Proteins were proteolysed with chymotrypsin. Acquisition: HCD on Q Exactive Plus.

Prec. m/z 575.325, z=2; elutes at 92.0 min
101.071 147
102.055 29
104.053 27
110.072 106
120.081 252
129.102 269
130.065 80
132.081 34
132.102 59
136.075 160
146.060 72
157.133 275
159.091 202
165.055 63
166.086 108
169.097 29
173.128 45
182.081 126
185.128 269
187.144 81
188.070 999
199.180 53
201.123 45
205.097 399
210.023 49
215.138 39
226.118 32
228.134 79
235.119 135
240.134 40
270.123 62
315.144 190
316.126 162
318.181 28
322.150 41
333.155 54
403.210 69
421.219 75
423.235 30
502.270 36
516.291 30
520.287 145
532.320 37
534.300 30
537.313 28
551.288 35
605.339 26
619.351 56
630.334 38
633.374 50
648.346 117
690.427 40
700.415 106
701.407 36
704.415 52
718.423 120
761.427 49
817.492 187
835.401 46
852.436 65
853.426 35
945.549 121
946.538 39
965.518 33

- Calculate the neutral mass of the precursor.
  1148.635 Da, obtained as 2 × (m/z − 1.00728).

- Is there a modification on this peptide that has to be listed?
  No modifications to list.

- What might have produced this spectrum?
  ALLPHSVVQW (confidence 0.99)

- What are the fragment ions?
  * 205.10 = y1
* 157.13 = a2
* 185.13 = b2
* 159.09 = imm W
* 315.14 = y2-H2O
* 817.49 = b8
* 316.13 = y2-NH3
* 101.07 = imm Q
* 520.29 = internal PHSVV
* 945.55 = b9
* 718.42 = b7
* 648.35 = internal PHSVVQ
* 110.07 = imm H
* 700.42 = b7-H2O
* 421.22 = internal PHSV
* 852.44 = y7
* 619.35 = b6
* 333.16 = y2
* 835.40 = y7-NH3
* 322.15 = internal PHS
* 690.43 = a7
* 532.32 = b5
* 965.52 = y8
* 423.24 = internal HSVV

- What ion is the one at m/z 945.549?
  Ion: b9. m/z: 945.549. Corresponds to the first 9 residues (ALLPHSVVQ), charge 1+.

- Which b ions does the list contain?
  b2, b5, b6, b7, b8 and b9.

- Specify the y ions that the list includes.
  y1, y2, y7 and y8.

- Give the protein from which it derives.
  NADH dehydrogenase [ubiquinone] 1 alpha subcomplex assembly factor 3 (NDUFAF3, Q9BU61), residues 80 to 89.